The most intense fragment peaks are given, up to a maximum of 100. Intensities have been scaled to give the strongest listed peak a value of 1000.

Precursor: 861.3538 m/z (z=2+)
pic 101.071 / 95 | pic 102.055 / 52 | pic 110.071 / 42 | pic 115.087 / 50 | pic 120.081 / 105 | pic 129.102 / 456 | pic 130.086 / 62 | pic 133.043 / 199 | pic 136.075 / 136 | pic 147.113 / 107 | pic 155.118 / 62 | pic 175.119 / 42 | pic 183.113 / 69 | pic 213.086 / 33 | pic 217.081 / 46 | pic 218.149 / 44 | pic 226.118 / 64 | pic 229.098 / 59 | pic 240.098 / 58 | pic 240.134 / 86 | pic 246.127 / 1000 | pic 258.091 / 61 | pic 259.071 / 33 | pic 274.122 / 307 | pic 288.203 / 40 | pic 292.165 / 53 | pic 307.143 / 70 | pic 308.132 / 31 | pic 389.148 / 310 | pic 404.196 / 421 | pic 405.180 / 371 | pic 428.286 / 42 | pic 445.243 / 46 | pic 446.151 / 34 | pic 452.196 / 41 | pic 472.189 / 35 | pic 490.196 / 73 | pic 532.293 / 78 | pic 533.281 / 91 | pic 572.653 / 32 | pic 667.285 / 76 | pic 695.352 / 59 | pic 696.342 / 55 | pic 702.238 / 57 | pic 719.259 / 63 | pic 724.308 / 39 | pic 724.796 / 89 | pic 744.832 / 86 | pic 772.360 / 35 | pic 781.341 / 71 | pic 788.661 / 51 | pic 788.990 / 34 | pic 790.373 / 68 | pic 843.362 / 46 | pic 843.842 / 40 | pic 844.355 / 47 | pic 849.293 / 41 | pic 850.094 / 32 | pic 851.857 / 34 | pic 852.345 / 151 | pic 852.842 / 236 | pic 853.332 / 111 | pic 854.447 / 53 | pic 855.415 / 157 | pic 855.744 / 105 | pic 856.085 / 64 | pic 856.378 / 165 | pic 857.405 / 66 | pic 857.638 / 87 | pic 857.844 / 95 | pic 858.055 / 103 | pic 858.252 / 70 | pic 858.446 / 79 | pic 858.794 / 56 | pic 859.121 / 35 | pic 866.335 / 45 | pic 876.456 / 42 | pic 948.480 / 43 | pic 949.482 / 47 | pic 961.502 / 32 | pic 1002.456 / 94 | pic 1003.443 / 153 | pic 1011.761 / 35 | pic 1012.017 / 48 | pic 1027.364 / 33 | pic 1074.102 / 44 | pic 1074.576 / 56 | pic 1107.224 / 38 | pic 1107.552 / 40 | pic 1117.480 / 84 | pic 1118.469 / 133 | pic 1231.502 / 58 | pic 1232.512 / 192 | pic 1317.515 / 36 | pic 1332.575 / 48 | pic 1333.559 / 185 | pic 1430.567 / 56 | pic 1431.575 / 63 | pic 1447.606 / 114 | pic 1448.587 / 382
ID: no reliable match
Precursor neutral mass: 1720.693 Da

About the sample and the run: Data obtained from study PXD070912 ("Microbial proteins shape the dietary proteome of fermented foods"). Sample conditions: material: tempeh; extract: SDS lysate, S-Trap tryptic peptides. The digesting enzyme was trypsin. Spectra were recorded on Orbitrap Exploris 480 using HCD fragmentation.